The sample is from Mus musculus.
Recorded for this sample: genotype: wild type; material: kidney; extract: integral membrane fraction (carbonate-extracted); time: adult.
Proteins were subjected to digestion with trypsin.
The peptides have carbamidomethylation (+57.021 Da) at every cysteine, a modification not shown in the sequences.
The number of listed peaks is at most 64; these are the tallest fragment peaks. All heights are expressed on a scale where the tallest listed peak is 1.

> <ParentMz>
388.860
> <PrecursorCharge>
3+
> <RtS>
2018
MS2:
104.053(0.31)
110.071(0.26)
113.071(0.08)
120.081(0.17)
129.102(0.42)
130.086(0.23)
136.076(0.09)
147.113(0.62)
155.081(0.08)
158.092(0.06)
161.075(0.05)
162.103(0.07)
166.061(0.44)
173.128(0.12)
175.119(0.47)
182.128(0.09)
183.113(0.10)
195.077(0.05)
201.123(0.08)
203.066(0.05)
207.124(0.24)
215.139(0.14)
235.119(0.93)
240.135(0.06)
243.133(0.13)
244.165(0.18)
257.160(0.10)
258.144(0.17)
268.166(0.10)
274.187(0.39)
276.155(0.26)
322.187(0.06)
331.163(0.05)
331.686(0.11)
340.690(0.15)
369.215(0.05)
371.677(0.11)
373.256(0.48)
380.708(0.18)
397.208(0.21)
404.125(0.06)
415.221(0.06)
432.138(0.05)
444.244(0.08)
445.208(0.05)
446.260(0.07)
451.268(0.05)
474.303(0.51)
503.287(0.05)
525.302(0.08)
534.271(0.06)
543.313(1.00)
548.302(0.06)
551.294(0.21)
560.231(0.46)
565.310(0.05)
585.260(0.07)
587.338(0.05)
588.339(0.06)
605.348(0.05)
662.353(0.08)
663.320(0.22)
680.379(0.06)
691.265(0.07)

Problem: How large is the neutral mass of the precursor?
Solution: That works out to 1163.558 Da: (m/z − 1.00728) × 3.

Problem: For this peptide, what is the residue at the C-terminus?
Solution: Residue: arginine (R).

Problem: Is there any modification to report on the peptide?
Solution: No.

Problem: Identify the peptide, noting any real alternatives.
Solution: KSDGGDMTVVR (confidence 0.99)

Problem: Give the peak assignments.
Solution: 104.053 [Imm-M], 158.092 [y1-17], 175.119 [y1], 257.160 [y2-17], 274.187 [y2], 331.163 [b3], 373.256 [y3], 445.208 [b5], 474.303 [y4], 560.231 [b6], 587.338 [y5-18], 605.348 [y5], 691.265 [b7]